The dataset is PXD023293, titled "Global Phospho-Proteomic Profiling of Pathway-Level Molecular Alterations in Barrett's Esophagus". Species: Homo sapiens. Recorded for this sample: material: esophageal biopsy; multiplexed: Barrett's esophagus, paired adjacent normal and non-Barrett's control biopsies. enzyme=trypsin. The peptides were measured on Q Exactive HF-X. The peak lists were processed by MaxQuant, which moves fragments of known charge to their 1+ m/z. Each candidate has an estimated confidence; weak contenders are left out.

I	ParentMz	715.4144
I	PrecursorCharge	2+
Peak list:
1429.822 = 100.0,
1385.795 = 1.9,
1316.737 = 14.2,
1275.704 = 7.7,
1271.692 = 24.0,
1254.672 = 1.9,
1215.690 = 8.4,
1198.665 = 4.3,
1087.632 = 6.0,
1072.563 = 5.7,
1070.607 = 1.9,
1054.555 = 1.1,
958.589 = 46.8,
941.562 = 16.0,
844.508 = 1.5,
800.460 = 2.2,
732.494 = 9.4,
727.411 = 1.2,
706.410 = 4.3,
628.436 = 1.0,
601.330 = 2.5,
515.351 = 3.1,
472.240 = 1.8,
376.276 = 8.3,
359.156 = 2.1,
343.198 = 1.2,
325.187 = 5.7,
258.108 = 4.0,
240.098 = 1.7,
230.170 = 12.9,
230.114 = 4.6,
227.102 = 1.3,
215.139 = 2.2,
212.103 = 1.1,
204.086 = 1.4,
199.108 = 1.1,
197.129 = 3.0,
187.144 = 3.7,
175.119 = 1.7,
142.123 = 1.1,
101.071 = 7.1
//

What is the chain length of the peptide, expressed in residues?
A total of 10 residues.

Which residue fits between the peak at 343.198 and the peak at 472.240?
For a gap of 129.042, the match is glutamate (E), with residue mass 129.043.

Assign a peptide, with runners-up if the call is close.
LTQEPESIRK(tmt)
Confidence: 99%
Next best: none

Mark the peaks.
1429.822 = parent; 958.589 = y6; 941.562 = y6-NH3; 1316.737 = y9; 230.170 = cleaved tag; 732.494 = y4; 1215.690 = y8; 376.276 = y1; 101.071 = Imm-Q; 1087.632 = y7; 325.187 = b3-H2O; 230.114 = int TQ; 1198.665 = y8-NH3; 706.410 = parent-H2O++; 258.108 = int QE; 187.144 = a2; 515.351 = y2-NH3; 197.129 = b2-H2O; 215.139 = b2; 359.156 = int TQE; 1070.607 = y7-NH3; 472.240 = b4; 240.098 = int QE-H2O; 844.508 = y5-NH3; 227.102 = int EP; 343.198 = b3; 212.103 = int TQ-H2O; 1054.555 = b9; 199.108 = int EP-CO; 628.436 = y3-NH3